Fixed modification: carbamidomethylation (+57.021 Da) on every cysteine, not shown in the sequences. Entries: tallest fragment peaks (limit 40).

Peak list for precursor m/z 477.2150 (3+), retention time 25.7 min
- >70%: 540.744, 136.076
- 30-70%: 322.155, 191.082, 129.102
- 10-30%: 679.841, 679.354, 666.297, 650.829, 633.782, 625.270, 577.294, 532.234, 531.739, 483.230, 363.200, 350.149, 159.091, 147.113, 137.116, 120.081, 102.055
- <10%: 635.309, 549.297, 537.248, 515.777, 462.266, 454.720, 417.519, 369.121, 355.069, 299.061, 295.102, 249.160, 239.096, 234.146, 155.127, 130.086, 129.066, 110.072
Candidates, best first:
  YWN(deam)GGGKEESSSK	secure, 99%
Mods: deamidation on N3
Chemical formula: C61H88N16O24
Calculated monoisotopic mass: 1428.6157 Da
From protein: Contactin-3 (CNTN3, Q9P232)
Protein positions: 842-854
Labelled peaks: imm. Y = 136.08; y11^2+ = 540.74; y1-H2O = 129.10; a2 = 322.16; y10^2+ = 483.23; y12^2+ = 633.78; imm. W = 159.09; y6 = 666.30; y12-NH3^2+ = 625.27; y1 = 147.11; y11-NH3^2+ = 532.23; imm. E = 102.06; y11-H2O^2+ = 531.74; b2 = 350.15; y9^2+ = 454.72; y1-NH3 = 130.09; y5 = 537.25; y2 = 234.15

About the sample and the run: The sample material stems from Homo sapiens. The sample: material: prostate tissue, FFPE radical prostatectomy; extract: whole cell protein extract, FASP digest; method: super-SILAC spike-in, SAX fractionation, Q Exactive. Enzyme: trypsin. Ions fragmented via HCD.